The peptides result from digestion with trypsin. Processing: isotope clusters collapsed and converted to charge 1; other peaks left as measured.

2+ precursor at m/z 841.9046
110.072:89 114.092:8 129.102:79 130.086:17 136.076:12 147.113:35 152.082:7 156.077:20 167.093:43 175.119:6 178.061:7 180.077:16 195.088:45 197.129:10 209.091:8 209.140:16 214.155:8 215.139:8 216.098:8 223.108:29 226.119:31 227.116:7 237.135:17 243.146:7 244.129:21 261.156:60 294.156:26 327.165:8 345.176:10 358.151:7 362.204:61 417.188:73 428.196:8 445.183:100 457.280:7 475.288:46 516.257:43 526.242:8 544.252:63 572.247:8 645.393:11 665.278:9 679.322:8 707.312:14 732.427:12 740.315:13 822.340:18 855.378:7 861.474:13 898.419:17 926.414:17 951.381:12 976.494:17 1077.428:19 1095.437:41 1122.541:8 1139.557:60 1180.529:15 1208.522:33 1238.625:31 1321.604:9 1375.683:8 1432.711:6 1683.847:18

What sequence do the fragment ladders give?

Precursor at m/z 841.9046 and 2+, hence neutral mass 1681.795 Da.

The y ions, taken from the C-terminus, build up from water plus a proton (19.018):
y1 147.113: +128.095 = K
y2 261.156: +114.043 = N
y3 362.204: +101.048 = T
y4 475.288: +113.084 = L/I
y6 645.393: +170.105 = maybe A + V, or G + L/I; order not shown
y7 732.427: +87.034 = S
y8 861.474: +129.047 = E
y9 976.494: +115.020 = D
y10 1139.557: +163.063 = Y
y11 1238.625: +99.068 = V
y12 1375.683: +137.058 = H
y13 1432.711: +57.028 = G
What is left from the last y ion to MH+: 250.09 = maybe S + Y; order not shown

b ions read from the N-terminal end; the starting point is a proton (1.007):
b? 445.183: +444.176 = a gap, left open
b? 544.252: +99.069 = V
b? 707.312: +163.060 = Y
b? 822.340: +115.028 = D
b? 951.381: +129.041 = E
b? 1095.437: +144.056 = maybe G + S; order not shown
b? 1208.522: +113.085 = L/I
b? 1321.604: +113.082 = L/I
From the final b ion to the full peptide (MH+, water subtracted): 343.19 = a gap, left open

The complement of y 645.393 lies 57.02 from b 1095.437: G

Putting the steps together: [gap 250.09]GHVYDESGLLTNK. This is not a full sequence. L = Leu or Ile.

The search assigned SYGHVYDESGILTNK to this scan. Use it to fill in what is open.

Gap 250.09 -> SY (250.095)
Calculated mass 1681.795 Da; observed 1681.795 Da.

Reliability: very strong, 99%
What each peak is: immonium H at 110.072; y1-H2O at 129.102; y1-NH3 at 130.086; immonium Y at 136.076; y1 at 147.113; internal GH-CO at 167.093; internal GH at 195.088; internal LT-H2O at 197.129; internal HV-CO at 209.140; internal LT at 215.139; internal TN at 216.098; a2 at 223.108; internal HV at 237.135; y2-H2O at 243.146; y2-NH3 at 244.129; y2 at 261.156; internal GHV at 294.156; y3-NH3 at 345.176; internal YGH at 358.151; y3 at 362.204; a4 at 417.188; b4 at 445.183; y4-H2O at 457.280; y4 at 475.288; a5 at 516.257; b5-H2O at 526.242; b5 at 544.252; y6 at 645.393; a6 at 679.322; b6 at 707.312; y7 at 732.427; b7 at 822.340; y8 at 861.474; b8 at 951.381; y9 at 976.494; b10-H2O at 1077.428; b10 at 1095.437; y10-NH3 at 1122.541; y10 at 1139.557; a11 at 1180.529; b11 at 1208.522; y11 at 1238.625; b12 at 1321.604; y12 at 1375.683; y13 at 1432.711